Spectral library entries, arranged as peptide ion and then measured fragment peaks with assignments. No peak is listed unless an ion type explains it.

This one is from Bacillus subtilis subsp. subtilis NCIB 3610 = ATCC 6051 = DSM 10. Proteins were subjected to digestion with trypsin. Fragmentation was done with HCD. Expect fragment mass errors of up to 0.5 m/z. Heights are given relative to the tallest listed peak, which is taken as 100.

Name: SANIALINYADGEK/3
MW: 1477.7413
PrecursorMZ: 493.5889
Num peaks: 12
273.08 38 b3+
333.10 73 y3+
386.12 31 b4+
439.18 46 b5-H2O+
448.14 79 y4+
457.15 52 b5+
519.16 89 y5+
552.27 20 b6-H2O+
570.22 45 b6+
682.12 68 y6+
796.30 100 y7+
909.25 17 y8+
Confidence in the match: 99%